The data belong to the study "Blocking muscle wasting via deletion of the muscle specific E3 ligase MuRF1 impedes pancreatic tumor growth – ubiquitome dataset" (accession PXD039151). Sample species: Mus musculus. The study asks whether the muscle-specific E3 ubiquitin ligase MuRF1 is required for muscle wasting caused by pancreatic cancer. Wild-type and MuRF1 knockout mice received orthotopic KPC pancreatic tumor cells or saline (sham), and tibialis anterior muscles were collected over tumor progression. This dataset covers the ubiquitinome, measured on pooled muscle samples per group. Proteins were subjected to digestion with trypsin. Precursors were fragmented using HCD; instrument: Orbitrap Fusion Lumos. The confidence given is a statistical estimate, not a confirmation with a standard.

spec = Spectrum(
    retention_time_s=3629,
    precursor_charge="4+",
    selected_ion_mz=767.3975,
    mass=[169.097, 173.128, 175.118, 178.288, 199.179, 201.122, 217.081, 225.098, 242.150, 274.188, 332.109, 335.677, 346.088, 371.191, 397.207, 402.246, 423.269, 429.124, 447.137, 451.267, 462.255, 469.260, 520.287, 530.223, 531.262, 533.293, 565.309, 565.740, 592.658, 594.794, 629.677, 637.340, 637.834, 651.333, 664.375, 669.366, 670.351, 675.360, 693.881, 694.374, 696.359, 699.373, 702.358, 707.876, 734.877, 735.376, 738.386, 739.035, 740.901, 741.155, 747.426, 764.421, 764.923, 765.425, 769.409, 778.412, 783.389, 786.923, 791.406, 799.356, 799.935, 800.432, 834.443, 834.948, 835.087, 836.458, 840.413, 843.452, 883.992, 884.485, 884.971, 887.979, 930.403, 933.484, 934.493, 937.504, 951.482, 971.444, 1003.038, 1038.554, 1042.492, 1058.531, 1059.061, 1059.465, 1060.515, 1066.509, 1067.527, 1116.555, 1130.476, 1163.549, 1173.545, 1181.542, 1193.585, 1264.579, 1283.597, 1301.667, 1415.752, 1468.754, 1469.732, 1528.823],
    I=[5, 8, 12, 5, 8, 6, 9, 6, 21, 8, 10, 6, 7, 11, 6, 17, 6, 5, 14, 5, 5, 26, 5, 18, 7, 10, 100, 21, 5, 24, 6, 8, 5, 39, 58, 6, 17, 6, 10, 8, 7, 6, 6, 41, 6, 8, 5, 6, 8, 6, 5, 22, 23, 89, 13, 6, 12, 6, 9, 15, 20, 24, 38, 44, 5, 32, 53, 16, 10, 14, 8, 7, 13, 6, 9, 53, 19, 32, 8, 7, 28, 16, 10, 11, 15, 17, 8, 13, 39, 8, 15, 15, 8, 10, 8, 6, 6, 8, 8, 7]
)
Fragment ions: internal-VT-CO = 173.128; y1 = 175.118; internal-VT = 201.122; internal-TD = 217.081; b2 = 242.150; y2 = 274.188; internal-TDD = 332.109; internal-DDD = 346.088; b3 = 371.191; y3 = 402.246; internal-TDDD = 447.137; y4 = 565.309; b10++ = 594.794; b11++ = 651.333; y5 = 664.375; b12-NH3++ = 699.373; b12++ = 707.876; b13++ = 764.421; b13++ iso1 = 764.923; y6 = 765.425; b14++ = 799.935; b14++ iso1 = 800.432; b15-H2O++ = 834.443; b15-NH3++ = 834.948; y7 = 836.458; b15++ = 843.452; b16-H2O++ = 883.992; b16-NH3++ = 884.485; y8-H2O = 933.484; b17-H2O++ = 934.493; y8 = 951.482; b9-H2O = 1042.492; b19++ = 1058.531; b9 = 1060.515; y9 = 1066.509; y10 = 1181.542; b22-NH3++ = 1193.585; y11-H2O = 1264.579; b11 = 1301.667
Hits: {"IQEFKGGYHQLIIASVTDDDATVYQVR": "99%"}
PTMs: none; Chemical formula: C137H212N36O44; Precursor mass error: +4.9 ppm; Explained intensity: 57%; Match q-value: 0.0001; Neutral mass: 3065.561 Da
Probably co-isolated: ASSHSTDLMEAMAMGSVEASYK, 3+, precursor 768.34. Ions: y3 = 397.207; y6 = 696.359; y7 = 783.389; b8 = 799.356; y8 = 840.413; y9 = 971.444; b11 = 1130.476